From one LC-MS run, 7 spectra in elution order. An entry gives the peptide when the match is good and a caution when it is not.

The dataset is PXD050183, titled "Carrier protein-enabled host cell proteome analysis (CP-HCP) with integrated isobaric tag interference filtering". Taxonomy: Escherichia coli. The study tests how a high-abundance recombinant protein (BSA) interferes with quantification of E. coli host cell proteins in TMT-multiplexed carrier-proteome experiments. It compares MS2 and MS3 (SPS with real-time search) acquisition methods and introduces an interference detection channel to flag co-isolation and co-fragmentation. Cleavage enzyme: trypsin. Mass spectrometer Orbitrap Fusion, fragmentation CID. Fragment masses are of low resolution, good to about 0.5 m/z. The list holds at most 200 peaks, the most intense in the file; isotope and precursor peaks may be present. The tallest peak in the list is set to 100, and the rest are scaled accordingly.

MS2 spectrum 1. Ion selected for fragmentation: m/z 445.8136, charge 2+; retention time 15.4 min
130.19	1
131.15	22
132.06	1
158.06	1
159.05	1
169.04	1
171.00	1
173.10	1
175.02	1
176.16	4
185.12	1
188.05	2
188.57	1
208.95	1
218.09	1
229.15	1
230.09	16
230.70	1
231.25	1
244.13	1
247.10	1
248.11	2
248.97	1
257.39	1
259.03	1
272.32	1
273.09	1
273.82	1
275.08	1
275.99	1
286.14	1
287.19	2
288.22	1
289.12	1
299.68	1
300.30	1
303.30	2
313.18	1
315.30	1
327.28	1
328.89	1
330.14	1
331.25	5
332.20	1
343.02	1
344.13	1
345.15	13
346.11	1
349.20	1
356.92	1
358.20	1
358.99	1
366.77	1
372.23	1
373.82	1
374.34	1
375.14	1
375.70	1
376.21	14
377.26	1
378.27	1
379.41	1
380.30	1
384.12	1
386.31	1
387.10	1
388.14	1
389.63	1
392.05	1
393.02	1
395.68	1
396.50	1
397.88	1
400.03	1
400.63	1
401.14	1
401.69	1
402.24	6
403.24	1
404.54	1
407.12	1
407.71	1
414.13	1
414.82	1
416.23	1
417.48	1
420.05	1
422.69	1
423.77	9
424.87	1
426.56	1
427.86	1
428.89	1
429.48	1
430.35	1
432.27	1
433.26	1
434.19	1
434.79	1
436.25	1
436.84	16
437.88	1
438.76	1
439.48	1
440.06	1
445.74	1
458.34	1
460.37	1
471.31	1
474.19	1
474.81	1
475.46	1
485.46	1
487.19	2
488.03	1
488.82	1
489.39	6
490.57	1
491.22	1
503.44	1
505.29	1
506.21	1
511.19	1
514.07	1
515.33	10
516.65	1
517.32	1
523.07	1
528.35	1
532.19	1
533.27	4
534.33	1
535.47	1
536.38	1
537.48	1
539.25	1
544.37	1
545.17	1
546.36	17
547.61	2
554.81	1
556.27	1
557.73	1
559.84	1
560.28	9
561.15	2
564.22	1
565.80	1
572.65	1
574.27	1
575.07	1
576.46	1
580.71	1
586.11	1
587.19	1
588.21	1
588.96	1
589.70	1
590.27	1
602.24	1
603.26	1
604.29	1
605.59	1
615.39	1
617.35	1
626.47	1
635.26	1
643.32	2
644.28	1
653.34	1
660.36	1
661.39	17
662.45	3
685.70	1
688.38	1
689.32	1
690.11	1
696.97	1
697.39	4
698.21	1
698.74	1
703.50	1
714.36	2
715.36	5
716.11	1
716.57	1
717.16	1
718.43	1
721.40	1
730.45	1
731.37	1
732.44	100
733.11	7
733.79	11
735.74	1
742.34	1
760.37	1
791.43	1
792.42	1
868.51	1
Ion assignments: no assignments
Top candidate: no reliable match

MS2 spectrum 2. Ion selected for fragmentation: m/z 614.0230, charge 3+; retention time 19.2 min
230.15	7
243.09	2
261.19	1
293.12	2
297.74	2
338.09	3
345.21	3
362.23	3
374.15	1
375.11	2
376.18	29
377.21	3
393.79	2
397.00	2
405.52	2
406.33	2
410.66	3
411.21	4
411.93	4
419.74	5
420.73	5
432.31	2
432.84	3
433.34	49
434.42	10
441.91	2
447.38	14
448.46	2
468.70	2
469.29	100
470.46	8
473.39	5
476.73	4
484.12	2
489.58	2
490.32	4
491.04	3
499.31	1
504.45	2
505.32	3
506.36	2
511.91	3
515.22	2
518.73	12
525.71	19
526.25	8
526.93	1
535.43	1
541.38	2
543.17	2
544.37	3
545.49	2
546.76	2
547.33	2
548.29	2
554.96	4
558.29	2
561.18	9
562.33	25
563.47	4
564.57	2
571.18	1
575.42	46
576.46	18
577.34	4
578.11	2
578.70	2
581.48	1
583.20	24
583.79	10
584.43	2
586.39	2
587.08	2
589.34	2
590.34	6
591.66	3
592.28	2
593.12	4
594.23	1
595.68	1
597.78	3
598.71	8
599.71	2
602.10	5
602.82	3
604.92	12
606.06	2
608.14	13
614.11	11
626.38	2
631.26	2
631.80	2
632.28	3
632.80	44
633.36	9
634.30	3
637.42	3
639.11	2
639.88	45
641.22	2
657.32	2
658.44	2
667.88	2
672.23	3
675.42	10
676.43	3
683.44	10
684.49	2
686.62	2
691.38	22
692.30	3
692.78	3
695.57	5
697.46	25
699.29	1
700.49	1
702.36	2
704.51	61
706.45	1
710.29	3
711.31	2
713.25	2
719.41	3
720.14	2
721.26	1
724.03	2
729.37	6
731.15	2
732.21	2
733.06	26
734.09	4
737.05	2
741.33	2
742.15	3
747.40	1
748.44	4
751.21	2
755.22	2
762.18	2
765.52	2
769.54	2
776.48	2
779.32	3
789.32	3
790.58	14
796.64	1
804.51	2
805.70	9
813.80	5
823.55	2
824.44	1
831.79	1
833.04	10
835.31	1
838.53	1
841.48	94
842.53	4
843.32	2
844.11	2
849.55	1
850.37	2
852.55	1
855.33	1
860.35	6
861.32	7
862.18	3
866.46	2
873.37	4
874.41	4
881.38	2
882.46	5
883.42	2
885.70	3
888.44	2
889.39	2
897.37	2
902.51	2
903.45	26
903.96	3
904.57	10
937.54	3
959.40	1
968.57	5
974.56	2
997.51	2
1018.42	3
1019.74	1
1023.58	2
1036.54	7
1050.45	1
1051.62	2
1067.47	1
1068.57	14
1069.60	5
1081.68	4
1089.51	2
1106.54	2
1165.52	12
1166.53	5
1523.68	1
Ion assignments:
376.18	y(1)
377.21	y(1) M+1
433.34	y(2)
434.42	y(2) M+1
469.29	y(6) 2+
525.71	b(5) 2+
544.37	y(3)-H2O
562.33	y(3)
563.47	y(3) M+1
575.42	b(6) 2+
608.14	precursor-H2O 3+
639.88	b(7) 2+
691.38	y(4)
692.30	y(4) M+1
704.51	b(8) 2+
733.06	b(9) 2+
790.58	y(5)
903.45	b(4)
937.54	y(6)
Top candidate: (+229.16)-MAK(+229.16)NFVEEGK(+229.16) [likely, 80%]; or something unlisted [unlikely, 20%]

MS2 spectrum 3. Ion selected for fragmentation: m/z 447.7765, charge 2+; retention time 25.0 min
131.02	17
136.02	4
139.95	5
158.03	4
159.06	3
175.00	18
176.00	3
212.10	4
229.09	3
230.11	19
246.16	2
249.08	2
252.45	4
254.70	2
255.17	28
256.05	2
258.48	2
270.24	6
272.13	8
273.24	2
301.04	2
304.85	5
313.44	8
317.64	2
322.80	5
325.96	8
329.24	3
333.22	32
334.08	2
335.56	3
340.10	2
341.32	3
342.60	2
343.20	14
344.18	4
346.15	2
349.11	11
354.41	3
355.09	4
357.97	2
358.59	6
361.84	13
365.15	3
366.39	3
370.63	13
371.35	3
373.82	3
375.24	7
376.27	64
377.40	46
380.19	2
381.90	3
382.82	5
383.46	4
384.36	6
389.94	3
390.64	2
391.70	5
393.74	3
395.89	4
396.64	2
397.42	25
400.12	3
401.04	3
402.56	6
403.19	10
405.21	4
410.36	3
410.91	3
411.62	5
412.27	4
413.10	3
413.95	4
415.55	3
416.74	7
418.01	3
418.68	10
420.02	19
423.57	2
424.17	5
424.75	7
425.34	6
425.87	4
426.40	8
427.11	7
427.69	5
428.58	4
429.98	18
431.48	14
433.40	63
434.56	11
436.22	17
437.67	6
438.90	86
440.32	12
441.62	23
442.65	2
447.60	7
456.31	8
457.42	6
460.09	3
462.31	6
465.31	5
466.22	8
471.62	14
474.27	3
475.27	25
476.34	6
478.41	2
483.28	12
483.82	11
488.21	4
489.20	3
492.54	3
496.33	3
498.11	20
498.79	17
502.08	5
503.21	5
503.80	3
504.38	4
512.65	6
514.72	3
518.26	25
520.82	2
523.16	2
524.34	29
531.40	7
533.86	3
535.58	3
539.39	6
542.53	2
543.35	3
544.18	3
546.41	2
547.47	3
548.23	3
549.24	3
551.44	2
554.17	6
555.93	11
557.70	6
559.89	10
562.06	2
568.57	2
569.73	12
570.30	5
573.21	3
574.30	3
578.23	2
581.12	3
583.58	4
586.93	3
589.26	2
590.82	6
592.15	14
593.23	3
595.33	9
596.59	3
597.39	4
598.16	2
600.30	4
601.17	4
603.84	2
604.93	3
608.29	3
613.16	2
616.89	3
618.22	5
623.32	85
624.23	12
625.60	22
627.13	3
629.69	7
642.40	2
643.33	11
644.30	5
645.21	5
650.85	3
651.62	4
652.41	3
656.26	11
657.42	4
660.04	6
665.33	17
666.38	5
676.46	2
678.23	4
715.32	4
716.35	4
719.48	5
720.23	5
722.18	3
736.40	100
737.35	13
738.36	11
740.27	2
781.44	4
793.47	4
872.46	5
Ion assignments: no assignments
Top candidate: no reliable match

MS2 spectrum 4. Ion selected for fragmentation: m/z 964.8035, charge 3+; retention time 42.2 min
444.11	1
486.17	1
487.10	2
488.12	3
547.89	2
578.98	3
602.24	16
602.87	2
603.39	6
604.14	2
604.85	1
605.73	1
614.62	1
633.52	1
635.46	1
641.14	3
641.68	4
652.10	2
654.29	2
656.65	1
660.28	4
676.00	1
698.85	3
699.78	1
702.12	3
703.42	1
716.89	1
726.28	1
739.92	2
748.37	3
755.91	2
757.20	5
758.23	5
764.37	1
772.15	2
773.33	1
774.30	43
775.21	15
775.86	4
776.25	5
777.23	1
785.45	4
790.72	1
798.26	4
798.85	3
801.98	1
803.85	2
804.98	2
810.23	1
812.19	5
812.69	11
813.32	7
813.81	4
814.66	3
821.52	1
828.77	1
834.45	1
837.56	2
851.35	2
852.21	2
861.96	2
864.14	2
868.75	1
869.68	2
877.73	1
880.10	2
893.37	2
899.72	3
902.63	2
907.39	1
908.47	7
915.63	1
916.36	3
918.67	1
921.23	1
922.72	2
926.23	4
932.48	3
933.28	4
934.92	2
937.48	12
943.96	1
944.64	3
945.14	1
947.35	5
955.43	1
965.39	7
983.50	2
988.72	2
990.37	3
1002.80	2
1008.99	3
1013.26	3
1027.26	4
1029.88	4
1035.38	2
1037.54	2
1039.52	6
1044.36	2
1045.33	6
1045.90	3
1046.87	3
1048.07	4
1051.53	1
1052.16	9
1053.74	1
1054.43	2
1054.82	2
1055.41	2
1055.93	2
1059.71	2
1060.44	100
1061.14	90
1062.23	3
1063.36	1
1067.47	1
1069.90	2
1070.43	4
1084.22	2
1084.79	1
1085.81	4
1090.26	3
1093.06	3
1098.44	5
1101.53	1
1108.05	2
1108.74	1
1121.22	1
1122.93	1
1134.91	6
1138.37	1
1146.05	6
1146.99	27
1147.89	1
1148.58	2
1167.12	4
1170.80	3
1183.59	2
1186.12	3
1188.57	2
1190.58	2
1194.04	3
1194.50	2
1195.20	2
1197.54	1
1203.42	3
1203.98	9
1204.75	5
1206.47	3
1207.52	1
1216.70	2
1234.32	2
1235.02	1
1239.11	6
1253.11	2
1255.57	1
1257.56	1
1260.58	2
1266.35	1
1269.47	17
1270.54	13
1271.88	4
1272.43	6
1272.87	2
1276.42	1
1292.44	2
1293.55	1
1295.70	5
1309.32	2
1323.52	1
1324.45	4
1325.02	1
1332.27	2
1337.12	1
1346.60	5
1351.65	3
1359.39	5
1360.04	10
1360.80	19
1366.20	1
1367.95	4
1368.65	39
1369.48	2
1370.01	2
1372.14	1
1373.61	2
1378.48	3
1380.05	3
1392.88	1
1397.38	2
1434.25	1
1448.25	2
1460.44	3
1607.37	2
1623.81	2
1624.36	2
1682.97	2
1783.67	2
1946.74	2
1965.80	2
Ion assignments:
487.10	b(2)
488.12	y(4)
602.24	b(3)
774.30	b(5)
775.21	b(5) M+1
785.45	y(7)
812.69	b(11) 2+
937.48	b(6)
1060.44	y(17) 2+
1146.05	y(19) 2+
1146.99	b(17) 2+
1203.98	y(20) 2+
1269.47	y(11)
1270.54	y(11) M+1
1360.04	b(21) 2+
Top candidate: (+229.16)-QEDGDYRESWQPQQMSPLALER [confident, 99%]

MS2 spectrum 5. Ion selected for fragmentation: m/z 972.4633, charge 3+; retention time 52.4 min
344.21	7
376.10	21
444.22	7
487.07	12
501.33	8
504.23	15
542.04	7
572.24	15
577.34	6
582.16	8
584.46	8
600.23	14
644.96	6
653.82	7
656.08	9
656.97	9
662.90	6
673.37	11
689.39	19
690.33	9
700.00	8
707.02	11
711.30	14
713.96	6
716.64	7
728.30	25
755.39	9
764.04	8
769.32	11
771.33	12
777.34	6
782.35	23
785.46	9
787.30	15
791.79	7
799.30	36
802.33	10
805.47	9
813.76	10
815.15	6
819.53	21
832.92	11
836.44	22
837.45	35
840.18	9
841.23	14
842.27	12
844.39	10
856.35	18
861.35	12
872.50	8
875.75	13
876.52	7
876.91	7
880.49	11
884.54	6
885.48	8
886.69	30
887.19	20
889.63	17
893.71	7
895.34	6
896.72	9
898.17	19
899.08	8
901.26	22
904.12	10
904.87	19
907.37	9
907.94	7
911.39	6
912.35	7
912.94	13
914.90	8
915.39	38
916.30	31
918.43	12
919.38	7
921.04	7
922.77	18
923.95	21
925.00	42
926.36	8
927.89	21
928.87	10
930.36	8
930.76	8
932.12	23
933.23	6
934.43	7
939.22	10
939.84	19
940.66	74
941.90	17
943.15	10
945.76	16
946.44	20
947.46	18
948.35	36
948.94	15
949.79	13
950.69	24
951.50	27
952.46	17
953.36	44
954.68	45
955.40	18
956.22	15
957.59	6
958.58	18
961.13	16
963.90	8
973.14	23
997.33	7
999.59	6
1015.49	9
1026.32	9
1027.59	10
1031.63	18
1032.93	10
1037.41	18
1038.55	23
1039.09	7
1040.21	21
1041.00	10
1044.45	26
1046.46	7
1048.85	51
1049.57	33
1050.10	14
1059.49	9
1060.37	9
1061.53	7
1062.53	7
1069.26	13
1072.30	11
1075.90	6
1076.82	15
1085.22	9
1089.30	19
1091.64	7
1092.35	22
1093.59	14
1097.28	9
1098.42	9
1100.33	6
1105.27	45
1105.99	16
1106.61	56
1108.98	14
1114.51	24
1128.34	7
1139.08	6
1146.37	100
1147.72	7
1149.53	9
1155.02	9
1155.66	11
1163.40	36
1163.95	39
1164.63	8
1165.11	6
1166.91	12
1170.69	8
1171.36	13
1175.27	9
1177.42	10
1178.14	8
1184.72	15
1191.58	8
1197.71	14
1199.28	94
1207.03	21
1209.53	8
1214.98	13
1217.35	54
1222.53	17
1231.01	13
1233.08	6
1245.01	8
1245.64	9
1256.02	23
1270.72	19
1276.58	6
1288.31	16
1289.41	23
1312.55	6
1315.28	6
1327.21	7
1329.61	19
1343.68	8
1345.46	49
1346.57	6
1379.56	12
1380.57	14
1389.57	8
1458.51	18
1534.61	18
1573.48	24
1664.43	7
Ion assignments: no assignments
Top candidate: no reliable match

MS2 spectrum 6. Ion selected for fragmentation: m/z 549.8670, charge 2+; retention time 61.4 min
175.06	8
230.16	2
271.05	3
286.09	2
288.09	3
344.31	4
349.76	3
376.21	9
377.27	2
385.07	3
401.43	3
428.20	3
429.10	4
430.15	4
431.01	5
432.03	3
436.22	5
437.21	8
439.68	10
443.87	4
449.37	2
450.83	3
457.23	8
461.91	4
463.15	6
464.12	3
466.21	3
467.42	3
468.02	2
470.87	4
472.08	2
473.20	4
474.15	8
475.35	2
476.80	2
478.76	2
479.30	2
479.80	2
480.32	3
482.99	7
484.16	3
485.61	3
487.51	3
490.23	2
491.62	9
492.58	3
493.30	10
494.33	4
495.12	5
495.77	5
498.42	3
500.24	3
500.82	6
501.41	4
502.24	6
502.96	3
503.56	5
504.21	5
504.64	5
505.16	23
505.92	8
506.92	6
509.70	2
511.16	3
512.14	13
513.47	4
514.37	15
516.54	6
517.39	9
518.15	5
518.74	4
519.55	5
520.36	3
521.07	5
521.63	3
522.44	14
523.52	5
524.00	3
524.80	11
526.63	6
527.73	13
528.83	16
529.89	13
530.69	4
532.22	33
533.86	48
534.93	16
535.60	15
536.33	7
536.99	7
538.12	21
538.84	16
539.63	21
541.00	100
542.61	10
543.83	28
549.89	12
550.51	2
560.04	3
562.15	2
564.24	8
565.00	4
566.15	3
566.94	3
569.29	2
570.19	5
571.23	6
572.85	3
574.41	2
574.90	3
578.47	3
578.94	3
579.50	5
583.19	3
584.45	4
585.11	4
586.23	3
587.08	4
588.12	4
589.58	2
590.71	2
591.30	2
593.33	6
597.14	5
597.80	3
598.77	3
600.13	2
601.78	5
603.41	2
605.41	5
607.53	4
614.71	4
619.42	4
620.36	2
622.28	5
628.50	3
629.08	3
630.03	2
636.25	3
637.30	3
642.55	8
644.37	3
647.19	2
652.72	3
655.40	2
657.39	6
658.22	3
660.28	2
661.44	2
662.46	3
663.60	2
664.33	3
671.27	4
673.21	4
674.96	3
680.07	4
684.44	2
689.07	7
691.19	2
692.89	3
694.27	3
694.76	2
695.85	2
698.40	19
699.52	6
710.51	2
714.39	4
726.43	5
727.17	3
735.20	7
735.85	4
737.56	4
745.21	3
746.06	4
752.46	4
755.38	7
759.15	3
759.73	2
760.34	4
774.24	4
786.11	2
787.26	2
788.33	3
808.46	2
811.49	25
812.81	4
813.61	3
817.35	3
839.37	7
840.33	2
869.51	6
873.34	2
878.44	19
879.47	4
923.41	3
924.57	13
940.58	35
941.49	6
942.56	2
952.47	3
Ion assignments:
175.06	y(1)
457.23	b(2)
541.00	precursor-H2O 2+
642.55	y(5)
698.40	b(4)
699.52	b(4) M+1
811.49	b(5)
924.57	b(6)
Top candidate: (+229.16)-NIIQLLR [possible, 55%]; or something unlisted [possible, 45%]

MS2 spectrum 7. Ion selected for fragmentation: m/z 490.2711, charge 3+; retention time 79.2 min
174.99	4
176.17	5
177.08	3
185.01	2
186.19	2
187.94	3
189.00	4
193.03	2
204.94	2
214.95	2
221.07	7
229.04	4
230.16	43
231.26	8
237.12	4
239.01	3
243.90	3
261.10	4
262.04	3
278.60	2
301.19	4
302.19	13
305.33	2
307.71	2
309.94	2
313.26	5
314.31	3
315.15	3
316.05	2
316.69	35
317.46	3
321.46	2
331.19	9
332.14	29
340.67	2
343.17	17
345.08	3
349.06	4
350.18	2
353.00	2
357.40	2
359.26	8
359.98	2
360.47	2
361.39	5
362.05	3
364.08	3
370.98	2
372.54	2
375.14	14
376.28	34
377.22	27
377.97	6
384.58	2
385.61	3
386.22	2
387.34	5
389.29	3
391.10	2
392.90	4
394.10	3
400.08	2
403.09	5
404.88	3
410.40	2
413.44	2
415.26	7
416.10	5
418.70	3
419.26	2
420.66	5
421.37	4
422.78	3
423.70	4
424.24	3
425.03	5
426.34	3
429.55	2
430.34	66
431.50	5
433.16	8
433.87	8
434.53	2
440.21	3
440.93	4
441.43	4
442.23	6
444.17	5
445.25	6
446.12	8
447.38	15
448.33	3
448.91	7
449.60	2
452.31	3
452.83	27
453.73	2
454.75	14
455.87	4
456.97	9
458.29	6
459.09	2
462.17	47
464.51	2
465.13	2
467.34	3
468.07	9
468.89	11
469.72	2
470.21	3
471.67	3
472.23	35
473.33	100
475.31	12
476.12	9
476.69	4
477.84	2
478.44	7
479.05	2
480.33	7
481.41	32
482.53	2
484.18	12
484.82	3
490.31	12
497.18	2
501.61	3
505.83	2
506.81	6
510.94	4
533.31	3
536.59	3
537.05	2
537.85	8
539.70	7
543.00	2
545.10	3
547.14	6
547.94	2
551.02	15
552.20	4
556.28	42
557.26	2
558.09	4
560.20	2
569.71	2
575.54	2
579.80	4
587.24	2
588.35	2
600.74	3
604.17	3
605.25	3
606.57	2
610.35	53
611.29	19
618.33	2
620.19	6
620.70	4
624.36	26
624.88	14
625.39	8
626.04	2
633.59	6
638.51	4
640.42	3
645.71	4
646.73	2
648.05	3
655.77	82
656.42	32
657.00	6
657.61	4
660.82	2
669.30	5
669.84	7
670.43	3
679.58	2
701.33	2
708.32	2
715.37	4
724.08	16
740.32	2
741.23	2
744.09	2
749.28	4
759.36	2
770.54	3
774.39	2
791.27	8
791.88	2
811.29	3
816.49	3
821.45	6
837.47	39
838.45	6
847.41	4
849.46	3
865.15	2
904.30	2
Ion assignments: no assignments
Top candidate: no confident match